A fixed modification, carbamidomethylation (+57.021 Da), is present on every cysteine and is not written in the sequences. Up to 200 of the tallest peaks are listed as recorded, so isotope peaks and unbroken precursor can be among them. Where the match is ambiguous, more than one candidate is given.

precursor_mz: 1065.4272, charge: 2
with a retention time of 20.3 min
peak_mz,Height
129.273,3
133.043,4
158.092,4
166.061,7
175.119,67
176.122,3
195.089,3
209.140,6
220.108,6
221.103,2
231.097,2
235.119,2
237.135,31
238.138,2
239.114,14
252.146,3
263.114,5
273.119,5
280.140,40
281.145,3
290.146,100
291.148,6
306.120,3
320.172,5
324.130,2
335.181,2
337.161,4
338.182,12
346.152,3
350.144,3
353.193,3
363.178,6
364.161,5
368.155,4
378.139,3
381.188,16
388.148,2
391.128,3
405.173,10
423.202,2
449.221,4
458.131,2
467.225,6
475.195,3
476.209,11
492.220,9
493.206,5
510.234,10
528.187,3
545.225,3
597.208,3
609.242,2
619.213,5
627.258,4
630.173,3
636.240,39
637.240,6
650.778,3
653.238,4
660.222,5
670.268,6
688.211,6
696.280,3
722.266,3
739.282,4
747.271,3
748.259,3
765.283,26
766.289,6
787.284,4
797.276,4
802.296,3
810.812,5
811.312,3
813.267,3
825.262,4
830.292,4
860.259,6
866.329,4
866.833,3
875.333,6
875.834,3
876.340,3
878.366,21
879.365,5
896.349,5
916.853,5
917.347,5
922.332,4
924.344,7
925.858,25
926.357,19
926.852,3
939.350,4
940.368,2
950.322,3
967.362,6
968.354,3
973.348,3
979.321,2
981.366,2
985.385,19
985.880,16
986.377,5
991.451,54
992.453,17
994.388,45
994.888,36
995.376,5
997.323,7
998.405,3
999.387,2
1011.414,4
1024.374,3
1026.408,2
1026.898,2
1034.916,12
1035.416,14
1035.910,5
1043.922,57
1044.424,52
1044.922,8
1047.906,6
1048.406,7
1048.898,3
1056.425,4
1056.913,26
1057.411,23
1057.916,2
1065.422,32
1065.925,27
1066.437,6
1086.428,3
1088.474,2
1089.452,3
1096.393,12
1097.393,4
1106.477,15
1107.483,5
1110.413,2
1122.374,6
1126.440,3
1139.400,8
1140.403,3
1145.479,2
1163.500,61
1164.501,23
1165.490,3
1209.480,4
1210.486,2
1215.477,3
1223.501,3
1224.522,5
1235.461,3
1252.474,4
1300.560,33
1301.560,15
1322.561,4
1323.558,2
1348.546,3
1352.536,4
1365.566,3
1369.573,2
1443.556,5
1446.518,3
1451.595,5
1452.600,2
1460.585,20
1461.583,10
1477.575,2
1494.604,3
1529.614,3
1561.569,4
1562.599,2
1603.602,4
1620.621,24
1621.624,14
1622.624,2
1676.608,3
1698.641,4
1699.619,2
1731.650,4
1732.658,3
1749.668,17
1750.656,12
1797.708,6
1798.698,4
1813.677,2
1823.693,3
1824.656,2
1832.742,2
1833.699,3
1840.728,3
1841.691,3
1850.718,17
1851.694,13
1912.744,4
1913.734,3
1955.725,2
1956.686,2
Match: (carb)-VHTECCHGDLLECADDR (prob. 90%)
Monoisotopic mass: 2128.8361 Da
Bond coverage: 16 of 16
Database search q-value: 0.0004
Protein: Albumin (ALB, P02768)
Protein positions: 265-281
Species: Homo sapiens
Assigned peaks: 133.04 (C(cam) immonium) | 158.09 (y1-NH3) | 175.12 (y1) | 176.12 (y1 M+1) | 195.09 (HG internal) | 221.10 (HT-H2O internal) | 231.10 (TE internal) | 239.11 (HT internal) | 252.15 (a2) | 273.12 (y2-NH3) | 280.14 (b2) | 281.15 (b2 M+1) | 290.15 (y2) | 291.15 (y2 M+1) | 350.14 (HTE-H2O internal) | 353.19 (a3) | 363.18 (b3-H2O) | 368.16 (HTE internal) | 381.19 (b3) | 388.15 (y3-NH3) | 391.13 (TEC internal) | 405.17 (y3) | 458.13 (CCH internal) | 476.21 (y4) | 492.22 (b4-H2O) | 510.23 (b4) | 528.19 (HTEC internal) | 545.23 (y9-NH3 2+) | 619.21 (y5-NH3) | 636.24 (y5) | 637.24 (y5 M+1) | 650.78 (y11 2+) | 747.27 (y6-H2O) | 748.26 (y6-NH3) | 765.28 (y6) | 766.29 (y6 M+1) | 802.30 (y13-NH3 2+) | 810.81 (y13 2+) | 811.31 (y13 2+ M+1) | 830.29 (b6) | 866.33 (y14-H2O 2+) | 866.83 (y14-H2O 2+ M+1) | 875.33 (y14 2+) | 875.83 (y14 2+ M+1) | 876.34 (y14 2+ M+2) | 878.37 (y7) | 879.37 (y7 M+1) | 916.85 (y15-H2O 2+) | 917.35 (y15-H2O 2+ M+1) | 925.86 (y15 2+) | 926.36 (y15 2+ M+1) | 926.85 (y15 2+ M+2) | 985.39 (y16-H2O 2+) | 985.88 (y16-H2O 2+ M+1) | 986.38 (y16-H2O 2+ M+2) | 991.45 (y8) | 992.45 (y8 M+1) | 994.39 (y16 2+) | 994.89 (y16 2+ M+1) | 1024.37 (b8) | 1056.43 (parent-H2O 2+) | 1056.91 (parent-NH3 2+) | 1057.41 (parent-NH3 2+ M+1) | 1057.92 (parent-NH3 2+ M+2) | 1065.42 (parent 2+) | 1065.93 (parent 2+ M+1) | 1088.47 (y9-H2O) | 1089.45 (y9-NH3) | 1106.48 (y9) | 1107.48 (y9 M+1) | 1139.40 (b9) | 1140.40 (b9 M+1) | 1145.48 (y10-H2O) | 1163.50 (y10) | 1164.50 (y10 M+1) | 1252.47 (b10) | 1300.56 (y11) | 1301.56 (y11 M+1) | 1365.57 (b11) | 1443.56 (y12-NH3) | 1460.59 (y12) | 1461.58 (y12 M+1) | 1494.60 (b12) | 1603.60 (y13-NH3) | 1620.62 (y13) | 1621.62 (y13 M+1) | 1622.62 (y13 M+2) | 1731.65 (y14-H2O) | 1732.66 (y14-H2O M+1) | 1749.67 (y14) | 1850.72 (y15) | 1955.73 (b16)

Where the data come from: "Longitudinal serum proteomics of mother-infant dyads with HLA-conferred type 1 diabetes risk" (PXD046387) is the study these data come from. Biological source: Homo sapiens. Sample details: material: serum; clinical group: HLA-conferred type 1 diabetes risk; time: time of delivery. Digestion was done with trypsin. Acquisition details: instrument Q Exactive HF, fragmentation HCD.